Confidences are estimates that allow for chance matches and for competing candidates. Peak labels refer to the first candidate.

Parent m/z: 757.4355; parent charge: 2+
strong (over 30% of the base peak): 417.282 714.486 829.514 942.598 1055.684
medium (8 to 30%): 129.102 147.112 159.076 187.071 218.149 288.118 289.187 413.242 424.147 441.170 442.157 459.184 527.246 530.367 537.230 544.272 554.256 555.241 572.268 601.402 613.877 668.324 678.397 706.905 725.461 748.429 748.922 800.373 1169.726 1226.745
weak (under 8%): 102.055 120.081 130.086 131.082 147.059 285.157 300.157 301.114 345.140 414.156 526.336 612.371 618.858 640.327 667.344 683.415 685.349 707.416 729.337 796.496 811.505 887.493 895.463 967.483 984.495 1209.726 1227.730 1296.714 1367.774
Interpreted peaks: 147.112: y1 +K; 218.149: y2 +A; 289.187: y3 +A; 417.282: y4 +K; 530.367: y5 +I; 601.402: y6 +A; 714.486: y7 +L; 829.514: y8 +D; 942.598: y9 +L; 1055.684: y10 +L; 1169.726: y11 +N; 1226.745: y12 +G; 613.877: y12(2+); 678.397: y13(2+) +E; 706.905: y14(2+) +G; 159.076: b2 +TG; 288.118: b3 +E; 345.140: b4 +G; 459.184: b5 +N; 572.268: b6 +L; 685.349: b7 +L; 800.373: b8 +D; 984.495: b10 +LA; 1296.714: b13 +IKA; 129.102: y1-18; 130.086: y1-17; 811.505: y8-18; 1209.726: y12-17; 441.170: b5-18; 442.157: b5-17; 554.256: b6-18; 555.241: b6-17; 667.344: b7-18; 668.324: b7-17; 131.082: a2; 544.272: a6; 748.429: p-18(2+); 748.922: p-17(2+); 187.071: int GE; 285.157: int GNL; 300.157: int DLA; 301.114: int EGN; 413.242: int LDLA; 102.055: imm. E
Leading candidate: TGEGNLLDLAIKAAK
Reliability: near certain
Elemental formula: C66H116N18O22
Theoretical neutral mass: 1512.8512 Da
Precursor mass error: +3.5 ppm
Explained intensity: 86%
Cleavages seen: 14 of 14
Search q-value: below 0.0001
Source protein: methylmalonyl-CoA mutase (Amuc_1983, B2UNS8)

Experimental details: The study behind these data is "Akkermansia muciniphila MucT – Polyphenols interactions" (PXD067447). The sample was prepared from Akkermansia muciniphila ATCC BAA-835. Experimental condition: strain: MucT (ATCC BAA-835); material: cells; medium: basal medium; treatment: vehicle control; time: 12 h. Digestion of the proteins employed trypsin. Measured on Orbitrap Exploris 480 (HCD).